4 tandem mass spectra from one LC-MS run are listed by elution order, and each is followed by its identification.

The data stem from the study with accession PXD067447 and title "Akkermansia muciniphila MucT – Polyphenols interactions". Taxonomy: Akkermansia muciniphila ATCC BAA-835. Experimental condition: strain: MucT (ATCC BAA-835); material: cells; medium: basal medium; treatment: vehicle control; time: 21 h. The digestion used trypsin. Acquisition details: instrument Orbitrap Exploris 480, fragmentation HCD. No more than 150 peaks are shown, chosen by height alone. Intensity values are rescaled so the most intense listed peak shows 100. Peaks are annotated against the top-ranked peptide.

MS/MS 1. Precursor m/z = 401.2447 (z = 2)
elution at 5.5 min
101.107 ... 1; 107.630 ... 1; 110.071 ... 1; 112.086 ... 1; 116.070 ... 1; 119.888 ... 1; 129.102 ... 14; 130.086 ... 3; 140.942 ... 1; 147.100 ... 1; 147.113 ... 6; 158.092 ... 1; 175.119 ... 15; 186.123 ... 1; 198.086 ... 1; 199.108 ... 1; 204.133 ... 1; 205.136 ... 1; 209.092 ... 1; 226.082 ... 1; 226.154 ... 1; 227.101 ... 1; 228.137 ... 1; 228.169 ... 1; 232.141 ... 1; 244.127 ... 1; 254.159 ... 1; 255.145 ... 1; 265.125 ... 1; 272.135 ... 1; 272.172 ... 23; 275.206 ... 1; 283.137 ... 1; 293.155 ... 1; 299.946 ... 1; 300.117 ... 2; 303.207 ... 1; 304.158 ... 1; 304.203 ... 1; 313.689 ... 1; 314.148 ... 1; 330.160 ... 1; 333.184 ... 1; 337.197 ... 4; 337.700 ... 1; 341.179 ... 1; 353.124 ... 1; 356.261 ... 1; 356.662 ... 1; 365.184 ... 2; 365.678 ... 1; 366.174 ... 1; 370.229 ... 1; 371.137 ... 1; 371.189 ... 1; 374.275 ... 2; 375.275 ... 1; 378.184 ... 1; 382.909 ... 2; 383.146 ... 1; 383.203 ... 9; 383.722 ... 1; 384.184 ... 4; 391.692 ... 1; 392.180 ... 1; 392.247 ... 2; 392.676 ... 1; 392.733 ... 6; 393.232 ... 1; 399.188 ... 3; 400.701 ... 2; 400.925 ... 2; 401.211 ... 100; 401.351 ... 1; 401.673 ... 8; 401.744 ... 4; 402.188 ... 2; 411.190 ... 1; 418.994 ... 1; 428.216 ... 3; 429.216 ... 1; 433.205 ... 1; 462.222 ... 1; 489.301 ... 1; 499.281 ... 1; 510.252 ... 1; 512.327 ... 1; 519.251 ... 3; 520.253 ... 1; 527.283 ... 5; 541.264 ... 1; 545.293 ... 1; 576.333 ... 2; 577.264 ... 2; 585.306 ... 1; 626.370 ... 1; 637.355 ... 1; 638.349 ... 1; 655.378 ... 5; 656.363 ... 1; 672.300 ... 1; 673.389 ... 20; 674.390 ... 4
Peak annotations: 147.113 y1 +K | 275.206 y2 +K | 374.275 y3 +V | 489.301 y4 +D | 576.333 y5 +S | 673.389 y6 +P | 337.197 y6 2+ | 226.154 b2 +KP | 428.216 b4 +SD | 527.283 b5 +V | 655.378 b6 +K | 129.102 y1-H2O | 130.086 y1-NH3 | 656.363 y6-NH3 | 411.190 b4-NH3 | 510.252 b5-NH3 | 637.355 b6-H2O | 638.349 b6-NH3 | 101.107 a1 | 392.247 precursor-H2O 2+ | 392.733 precursor-NH3 2+ | 300.117 int. PSD | 399.188 int. PSDV | 337.700 y6 2+ isotope | 375.275 y3 isotope | 393.232 precursor-NH3 2+ isotope | 429.216 b4 isotope | 674.390 y6 isotope
Suggested sequence: KPSDVKK
Chance of being right: 99%
Mods: none; Formula: C35H64N10O11; Share of listed intensity explained: 29%; Backbone bonds with an ion: 6 of 6; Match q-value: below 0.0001; Precursor neutral mass: 800.475 Da

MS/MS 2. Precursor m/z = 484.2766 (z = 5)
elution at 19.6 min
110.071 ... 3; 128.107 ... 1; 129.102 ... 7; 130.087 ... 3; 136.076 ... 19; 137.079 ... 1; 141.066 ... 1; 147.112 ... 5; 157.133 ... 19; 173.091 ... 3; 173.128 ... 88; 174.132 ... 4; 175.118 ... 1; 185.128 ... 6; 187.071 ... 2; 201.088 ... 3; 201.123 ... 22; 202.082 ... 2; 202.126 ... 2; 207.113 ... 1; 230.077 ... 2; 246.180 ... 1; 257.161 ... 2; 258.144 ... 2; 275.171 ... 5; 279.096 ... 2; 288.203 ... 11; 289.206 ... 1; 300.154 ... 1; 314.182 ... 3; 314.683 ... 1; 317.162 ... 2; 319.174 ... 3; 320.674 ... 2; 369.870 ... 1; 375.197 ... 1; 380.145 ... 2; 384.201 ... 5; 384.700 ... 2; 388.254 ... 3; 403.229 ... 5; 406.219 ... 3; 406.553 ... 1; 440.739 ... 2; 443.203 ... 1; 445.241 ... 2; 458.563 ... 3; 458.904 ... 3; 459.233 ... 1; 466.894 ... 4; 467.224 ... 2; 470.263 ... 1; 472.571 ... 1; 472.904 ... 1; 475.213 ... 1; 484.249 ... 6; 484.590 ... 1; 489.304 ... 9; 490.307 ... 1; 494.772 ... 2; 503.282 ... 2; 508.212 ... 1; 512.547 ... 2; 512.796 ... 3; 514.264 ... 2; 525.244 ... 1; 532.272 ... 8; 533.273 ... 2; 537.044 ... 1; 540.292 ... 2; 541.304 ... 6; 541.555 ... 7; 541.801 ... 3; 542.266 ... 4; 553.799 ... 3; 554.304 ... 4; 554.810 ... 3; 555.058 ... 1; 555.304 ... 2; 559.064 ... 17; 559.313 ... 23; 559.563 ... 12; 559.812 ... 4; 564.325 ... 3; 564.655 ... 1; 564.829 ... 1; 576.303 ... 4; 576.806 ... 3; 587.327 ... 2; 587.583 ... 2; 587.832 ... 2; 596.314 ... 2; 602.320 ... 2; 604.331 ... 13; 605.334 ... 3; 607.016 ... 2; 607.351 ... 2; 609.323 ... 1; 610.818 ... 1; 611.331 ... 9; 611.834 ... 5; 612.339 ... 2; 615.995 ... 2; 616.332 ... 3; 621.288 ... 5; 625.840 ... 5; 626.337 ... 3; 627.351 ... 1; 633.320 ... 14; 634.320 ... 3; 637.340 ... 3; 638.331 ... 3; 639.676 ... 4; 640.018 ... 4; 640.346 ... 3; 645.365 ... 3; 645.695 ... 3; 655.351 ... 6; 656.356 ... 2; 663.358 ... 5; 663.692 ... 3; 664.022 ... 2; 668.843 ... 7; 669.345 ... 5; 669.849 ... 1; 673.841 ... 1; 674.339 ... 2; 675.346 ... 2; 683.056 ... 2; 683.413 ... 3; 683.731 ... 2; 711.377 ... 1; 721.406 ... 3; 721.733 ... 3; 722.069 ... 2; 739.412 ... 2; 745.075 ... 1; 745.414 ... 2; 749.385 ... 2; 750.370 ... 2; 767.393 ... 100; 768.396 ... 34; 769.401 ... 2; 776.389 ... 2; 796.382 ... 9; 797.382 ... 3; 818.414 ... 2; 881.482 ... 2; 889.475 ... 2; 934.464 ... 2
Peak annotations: 147.112 y1 +K | 246.180 y2 +V | 388.254 y4 +AA | 503.282 y5 +D | 320.674 y6 2+ +H | 711.377 y7 +A | 881.482 y9 +GL | 553.799 y11 2+ +PQ | 610.818 y12 2+ +N | 564.325 y16 3+ | 607.016 y17 3+ +K | 645.365 y18 3+ +D | 683.056 y19 3+ +L | 721.406 y20 3+ +D | 745.075 y21 3+ +A | 185.128 b2 +AL | 129.102 y1-H2O | 130.087 y1-NH3 | 157.133 a2 | 110.071 Imm-H | 554.304 y11 2+ isotope | 554.810 y11 2+ 2nd isotope | 564.655 y16 3+ isotope | 607.351 y17 3+ isotope | 645.695 y18 3+ isotope | 721.733 y20 3+ isotope | 722.069 y20 3+ 2nd isotope | 745.414 y21 3+ isotope
Suggested sequence: ALADLDKTIKKNPQGLAHDAAVK
Chance of being right: 90%
Mods: none; Formula: C106H181N31O33; Share of listed intensity explained: 12%; Backbone bonds with an ion: 15 of 22; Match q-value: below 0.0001; Precursor neutral mass: 2416.347 Da
Likely interfering peptide: NDGRVIYTEDLR (3+, m/z 484.25): 175.118 y1 | 230.077 b2 | 288.203 y2 | 403.229 y3 | 532.272 y4 | 542.266 b5 | 633.320 y5 | 655.351 b6 | 796.382 y6 | 818.414 b7

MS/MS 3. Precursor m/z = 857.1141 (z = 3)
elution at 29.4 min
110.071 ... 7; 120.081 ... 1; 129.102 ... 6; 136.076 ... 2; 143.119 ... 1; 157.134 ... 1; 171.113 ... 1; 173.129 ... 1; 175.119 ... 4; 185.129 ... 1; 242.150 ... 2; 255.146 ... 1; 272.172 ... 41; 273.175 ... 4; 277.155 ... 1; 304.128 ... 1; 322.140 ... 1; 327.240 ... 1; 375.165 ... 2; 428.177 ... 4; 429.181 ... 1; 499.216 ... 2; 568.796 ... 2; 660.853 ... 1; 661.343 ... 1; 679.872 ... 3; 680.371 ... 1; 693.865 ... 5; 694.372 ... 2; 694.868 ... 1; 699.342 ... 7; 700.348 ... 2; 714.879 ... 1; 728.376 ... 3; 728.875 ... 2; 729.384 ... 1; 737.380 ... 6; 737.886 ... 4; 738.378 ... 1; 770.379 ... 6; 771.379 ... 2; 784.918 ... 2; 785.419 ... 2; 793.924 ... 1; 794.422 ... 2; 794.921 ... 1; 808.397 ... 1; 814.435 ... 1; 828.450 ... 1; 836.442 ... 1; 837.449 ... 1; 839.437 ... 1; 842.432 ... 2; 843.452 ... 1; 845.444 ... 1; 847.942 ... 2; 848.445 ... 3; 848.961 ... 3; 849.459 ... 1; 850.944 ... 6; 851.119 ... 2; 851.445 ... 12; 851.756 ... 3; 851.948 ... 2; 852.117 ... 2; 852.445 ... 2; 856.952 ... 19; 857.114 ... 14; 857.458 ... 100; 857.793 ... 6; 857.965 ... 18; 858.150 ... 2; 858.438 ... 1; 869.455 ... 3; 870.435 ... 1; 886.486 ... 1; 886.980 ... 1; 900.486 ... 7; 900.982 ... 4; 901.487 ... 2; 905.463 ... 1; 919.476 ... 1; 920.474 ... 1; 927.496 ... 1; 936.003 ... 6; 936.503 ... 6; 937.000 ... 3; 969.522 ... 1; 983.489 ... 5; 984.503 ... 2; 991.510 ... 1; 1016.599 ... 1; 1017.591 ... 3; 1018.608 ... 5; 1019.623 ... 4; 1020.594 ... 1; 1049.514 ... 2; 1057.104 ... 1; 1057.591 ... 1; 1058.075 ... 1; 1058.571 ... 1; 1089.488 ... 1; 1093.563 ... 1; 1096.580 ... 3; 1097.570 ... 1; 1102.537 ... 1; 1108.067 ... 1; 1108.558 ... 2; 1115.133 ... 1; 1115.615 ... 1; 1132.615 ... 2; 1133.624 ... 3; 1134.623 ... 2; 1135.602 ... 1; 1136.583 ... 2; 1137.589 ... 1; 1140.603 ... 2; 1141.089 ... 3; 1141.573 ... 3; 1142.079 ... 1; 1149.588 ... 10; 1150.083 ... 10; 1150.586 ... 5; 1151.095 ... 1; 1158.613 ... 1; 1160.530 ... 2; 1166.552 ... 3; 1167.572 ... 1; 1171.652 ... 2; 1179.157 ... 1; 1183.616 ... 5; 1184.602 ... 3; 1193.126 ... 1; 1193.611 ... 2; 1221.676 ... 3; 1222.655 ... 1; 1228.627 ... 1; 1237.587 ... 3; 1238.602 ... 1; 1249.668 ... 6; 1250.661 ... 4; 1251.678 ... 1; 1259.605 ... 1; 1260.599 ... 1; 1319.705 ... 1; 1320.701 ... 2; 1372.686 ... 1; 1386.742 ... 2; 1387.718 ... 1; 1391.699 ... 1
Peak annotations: 175.119 y1 +R | 272.172 y2 +P | 699.342 y6 | 770.379 y7 +A | 869.455 y8 +V | 983.489 y9 +N | 1096.580 y10 +L | 1183.616 y11 +S | 1108.067 y20 2+ | 1228.627 y23 2+ +AGL | 185.129 b2 +IA | 242.150 b3 +G | 1136.583 b11 | 568.796 b11 2+ | 1249.668 b12 +I | 1386.742 b13 +H | 693.865 b13 2+ | 737.380 b14 2+ +S | 793.924 b15 2+ +L | 850.944 b16 2+ +N | 900.486 b17 2+ +V | 936.003 b18 2+ +A | 1149.588 b22 2+ | 255.146 y2-NH3 | 1184.602 y22-NH3 2+ | 728.376 b14-H2O 2+ | 784.918 b15-H2O 2+ | 842.432 b16-NH3 2+ | 927.496 b18-NH3 2+ | 1141.089 b22-NH3 2+ | 157.134 a2 | 1221.676 a12 | 851.119 precursor-H2O 3+ | 851.445 precursor-NH3 3+ | 857.114 precursor 3+ | 143.119 int. GL-CO | 171.113 int. GL | 428.177 int. PSQD | 110.071 Imm-H | 120.081 Imm-F | 136.076 Imm-Y | 273.175 y2 isotope | 429.181 int. PSQD isotope | 694.372 b13 2+ isotope | 694.868 b13 2+ 2nd isotope | 700.348 y6 isotope | 728.875 b14-H2O 2+ isotope | 737.886 b14 2+ isotope | 771.379 y7 isotope | 785.419 b15-H2O 2+ isotope | 794.422 b15 2+ isotope | 794.921 b15 2+ 2nd isotope | 900.982 b17 2+ isotope | 901.487 b17 2+ 2nd isotope | 936.503 b18 2+ isotope | 937.000 b18 2+ 2nd isotope | 1137.589 b11 isotope | 1150.083 b22 2+ isotope | 1150.586 b22 2+ 2nd isotope | 1151.095 b22 2+ 3rd isotope | 1250.661 b12 isotope
Suggested sequence: IAGLFSGRGYNIHSLNVAPSQDPR
Chance of being right: 99%
Mods: none; Formula: C113H177N35O34; Share of listed intensity explained: 48%; Backbone bonds with an ion: 14 of 23; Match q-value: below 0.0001; Precursor neutral mass: 2568.320 Da

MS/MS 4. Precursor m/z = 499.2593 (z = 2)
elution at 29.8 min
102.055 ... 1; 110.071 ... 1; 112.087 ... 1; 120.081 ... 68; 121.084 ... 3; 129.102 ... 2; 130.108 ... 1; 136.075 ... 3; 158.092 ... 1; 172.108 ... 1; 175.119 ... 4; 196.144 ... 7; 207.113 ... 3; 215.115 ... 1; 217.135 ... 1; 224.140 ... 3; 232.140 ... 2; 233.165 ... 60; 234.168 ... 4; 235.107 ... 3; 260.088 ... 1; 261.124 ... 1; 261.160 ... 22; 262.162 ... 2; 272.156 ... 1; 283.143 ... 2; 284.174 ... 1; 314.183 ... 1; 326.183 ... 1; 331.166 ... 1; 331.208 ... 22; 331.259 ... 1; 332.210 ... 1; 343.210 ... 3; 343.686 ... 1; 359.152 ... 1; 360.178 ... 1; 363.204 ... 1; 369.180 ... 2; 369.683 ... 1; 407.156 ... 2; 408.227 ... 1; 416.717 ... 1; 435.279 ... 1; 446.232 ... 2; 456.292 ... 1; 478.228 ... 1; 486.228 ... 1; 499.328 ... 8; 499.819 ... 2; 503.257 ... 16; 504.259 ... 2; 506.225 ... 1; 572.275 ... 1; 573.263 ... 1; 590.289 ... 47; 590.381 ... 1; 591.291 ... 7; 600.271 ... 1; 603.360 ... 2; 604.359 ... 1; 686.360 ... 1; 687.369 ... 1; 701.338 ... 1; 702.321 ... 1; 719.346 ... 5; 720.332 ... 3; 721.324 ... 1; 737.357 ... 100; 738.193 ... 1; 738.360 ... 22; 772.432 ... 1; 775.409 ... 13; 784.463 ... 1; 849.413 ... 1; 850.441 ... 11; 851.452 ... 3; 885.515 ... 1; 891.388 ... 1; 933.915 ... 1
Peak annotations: 175.119 y1 +R | 232.140 y2 +G | 331.208 y3 +V | 446.232 y4 +D | 503.257 y5 +G | 590.289 y6 +S | 737.357 y7 +F | 369.180 y7 2+ | 850.441 y8 +L | 261.160 b2 +FL | 408.227 b3 +F | 158.092 y1-NH3 | 215.115 y2-NH3 | 314.183 y3-NH3 | 486.228 y5-NH3 | 572.275 y6-H2O | 573.263 y6-NH3 | 719.346 y7-H2O | 720.332 y7-NH3 | 360.178 y7-H2O 2+ | 416.717 y8-H2O 2+ | 233.165 a2 | 207.113 int. FS-CO | 235.107 int. FS | 260.088 int. SGD | 407.156 int. FSGD | 112.087 Imm-R-NH3 | 120.081 Imm-F | 121.084 Imm-F isotope | 234.168 a2 isotope | 262.162 b2 isotope | 332.210 y3 isotope | 369.683 y7 2+ isotope | 504.259 y5 isotope | 591.291 y6 isotope | 738.360 y7 isotope | 851.452 y8 isotope
Suggested sequence: FLFSGDVGR
Chance of being right: 99%
Mods: none; Formula: C46H68N12O13; Share of listed intensity explained: 86%; Backbone bonds with an ion: 8 of 8; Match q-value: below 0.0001; Precursor neutral mass: 996.504 Da